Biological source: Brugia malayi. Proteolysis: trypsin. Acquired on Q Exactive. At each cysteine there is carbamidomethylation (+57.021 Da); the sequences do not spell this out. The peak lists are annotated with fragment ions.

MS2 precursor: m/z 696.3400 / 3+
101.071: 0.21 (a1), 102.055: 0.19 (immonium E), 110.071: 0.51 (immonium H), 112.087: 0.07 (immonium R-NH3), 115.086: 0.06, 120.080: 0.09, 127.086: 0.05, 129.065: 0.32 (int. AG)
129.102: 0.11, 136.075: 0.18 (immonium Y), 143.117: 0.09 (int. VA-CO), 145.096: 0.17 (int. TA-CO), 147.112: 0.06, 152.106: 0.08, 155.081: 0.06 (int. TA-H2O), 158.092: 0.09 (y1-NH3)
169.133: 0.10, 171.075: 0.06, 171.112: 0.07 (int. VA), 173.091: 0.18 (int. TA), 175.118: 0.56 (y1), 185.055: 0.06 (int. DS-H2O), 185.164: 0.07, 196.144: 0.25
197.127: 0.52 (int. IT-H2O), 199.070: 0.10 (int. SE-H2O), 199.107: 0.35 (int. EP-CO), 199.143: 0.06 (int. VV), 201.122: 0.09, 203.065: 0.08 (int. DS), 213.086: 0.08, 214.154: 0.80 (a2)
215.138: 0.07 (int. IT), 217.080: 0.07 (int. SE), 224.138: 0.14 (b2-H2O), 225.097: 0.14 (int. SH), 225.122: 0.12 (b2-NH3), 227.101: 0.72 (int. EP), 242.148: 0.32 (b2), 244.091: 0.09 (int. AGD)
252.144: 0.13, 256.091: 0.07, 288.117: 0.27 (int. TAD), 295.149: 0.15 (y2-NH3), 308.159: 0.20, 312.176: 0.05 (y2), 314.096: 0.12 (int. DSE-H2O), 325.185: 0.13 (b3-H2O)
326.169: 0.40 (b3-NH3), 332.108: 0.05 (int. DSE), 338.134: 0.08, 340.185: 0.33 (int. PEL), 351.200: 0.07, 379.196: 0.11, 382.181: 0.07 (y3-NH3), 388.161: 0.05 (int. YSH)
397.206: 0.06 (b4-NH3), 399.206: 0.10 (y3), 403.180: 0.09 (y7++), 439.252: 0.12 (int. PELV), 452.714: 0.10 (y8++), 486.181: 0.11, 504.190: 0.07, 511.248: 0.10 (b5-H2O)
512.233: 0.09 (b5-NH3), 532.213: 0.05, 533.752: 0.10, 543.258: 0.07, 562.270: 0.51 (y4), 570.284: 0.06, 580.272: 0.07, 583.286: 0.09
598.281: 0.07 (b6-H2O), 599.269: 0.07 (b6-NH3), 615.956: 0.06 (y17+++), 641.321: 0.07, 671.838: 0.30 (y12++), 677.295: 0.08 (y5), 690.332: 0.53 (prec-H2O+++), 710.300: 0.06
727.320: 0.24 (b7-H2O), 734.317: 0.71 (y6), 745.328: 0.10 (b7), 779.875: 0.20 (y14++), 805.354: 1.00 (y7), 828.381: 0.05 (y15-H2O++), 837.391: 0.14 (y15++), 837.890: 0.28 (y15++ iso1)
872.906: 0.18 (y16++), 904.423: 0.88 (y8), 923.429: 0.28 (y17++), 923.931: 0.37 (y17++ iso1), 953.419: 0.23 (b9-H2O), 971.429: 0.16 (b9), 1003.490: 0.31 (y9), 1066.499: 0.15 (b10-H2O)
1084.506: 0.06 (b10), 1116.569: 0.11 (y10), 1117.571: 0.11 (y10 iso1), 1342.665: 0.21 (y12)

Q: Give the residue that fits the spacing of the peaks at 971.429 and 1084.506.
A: Taking the difference yields 113.077, in agreement with leucine or isoleucine (L/I), residue mass 113.084.

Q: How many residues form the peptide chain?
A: 19 residues.

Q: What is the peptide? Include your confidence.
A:
- QITADSEPELVVAGDYSHR	almost certain